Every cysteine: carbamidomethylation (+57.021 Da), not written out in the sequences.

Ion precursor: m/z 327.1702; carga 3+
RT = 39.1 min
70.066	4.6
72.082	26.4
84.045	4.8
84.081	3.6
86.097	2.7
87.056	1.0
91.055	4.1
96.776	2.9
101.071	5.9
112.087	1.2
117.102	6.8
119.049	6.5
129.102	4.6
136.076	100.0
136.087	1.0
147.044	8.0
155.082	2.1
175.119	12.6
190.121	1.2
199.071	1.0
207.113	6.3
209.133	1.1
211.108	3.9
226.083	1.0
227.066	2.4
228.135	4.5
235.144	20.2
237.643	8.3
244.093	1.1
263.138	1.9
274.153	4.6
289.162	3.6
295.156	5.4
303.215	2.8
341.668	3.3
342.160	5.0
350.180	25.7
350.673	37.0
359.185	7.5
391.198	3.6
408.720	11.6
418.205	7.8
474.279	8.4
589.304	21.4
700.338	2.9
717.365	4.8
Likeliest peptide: YVQDGNKR [confident, 99%]
Calculated mass: 978.4883 Da; Precursor mass error: +0.5 ppm; Cleavages seen: 7 of 7; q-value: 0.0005
Annotation:
ion	m/z
imm Y	136.08
y6-17(2+)	350.67
imm V	72.08
y6-18(2+)	350.18
y5	589.30
a2	235.14
y1	175.12
y7(2+)	408.72
y4	474.28
y4(2+)	237.64
y6(2+)	359.19
imm Q	101.07
y5(2+)	295.16
y6	717.37
imm Q-17	84.05
int. VQ	228.14
b3	391.20
imm K-17	84.08
y6-17	700.34
y2	303.22
b2	263.14
imm R-17	112.09
y3(2+)	209.13
int. QD	244.09
imm N	87.06

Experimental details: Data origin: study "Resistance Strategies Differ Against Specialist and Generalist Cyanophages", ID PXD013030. Recorded for this sample: organism: Synechococcus; treatment: cyanophage infection. Enzymatic digestion was performed using trypsin. MS/MS on Q Exactive, fragmentation by HCD.